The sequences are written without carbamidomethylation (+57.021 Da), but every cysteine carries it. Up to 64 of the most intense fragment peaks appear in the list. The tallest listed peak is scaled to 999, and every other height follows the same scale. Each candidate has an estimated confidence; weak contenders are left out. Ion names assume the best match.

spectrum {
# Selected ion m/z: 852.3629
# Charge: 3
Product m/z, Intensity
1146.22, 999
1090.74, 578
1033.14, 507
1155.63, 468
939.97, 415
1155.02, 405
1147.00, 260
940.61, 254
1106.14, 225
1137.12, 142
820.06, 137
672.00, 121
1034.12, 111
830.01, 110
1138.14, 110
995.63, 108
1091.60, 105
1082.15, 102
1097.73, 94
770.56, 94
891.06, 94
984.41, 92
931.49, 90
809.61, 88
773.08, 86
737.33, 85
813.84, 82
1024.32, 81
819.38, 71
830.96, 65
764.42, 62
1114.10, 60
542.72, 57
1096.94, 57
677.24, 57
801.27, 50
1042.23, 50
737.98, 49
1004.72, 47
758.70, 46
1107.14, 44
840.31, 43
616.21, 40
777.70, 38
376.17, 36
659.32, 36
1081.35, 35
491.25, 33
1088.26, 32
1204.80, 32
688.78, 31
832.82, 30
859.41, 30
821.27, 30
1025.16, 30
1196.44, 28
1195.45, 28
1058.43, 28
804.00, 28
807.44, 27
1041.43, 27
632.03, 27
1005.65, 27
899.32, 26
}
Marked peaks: 491.25 b4, 616.21 y11(2+), 632.03 y12-H3PO4(2+), 659.32 b6-H2O, 672.00 y12-H2O(2+), 677.24 b6, 737.33 y13(2+), 770.56 y21(3+), 773.08 y14(2+), 801.27 y8-H3PO4, 809.61 y16-H3PO4(2+), 830.01 y15(2+), 840.31 b7, 891.06 y17-H3PO4(2+), 899.32 y8, 939.97 y17(2+), 995.63 y18-H2O(2+), 1004.72 y18(2+), 1033.14 y19(2+), 1090.74 y20(2+) or b19(2+), 1195.45 b11
Top candidate: FVEDGEYGNALEM(ox)GKNS(ph)NQAGTK [tentative]; else FVEDGEYGNALEM(ox)GKNSNQAGT(ph)K [tentative]
Too few site-determining ions to place the modification firmly.
Species: Arabidopsis thaliana

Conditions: The sample comes from Arabidopsis thaliana. The sample: material: guard cell protoplasts; extract: phosphopeptides (HAMMOC enrichment). Digestion: trypsin. For these measurements the instrument was LTQ Orbitrap. MS2 resolution: low (0.5 m/z tolerance).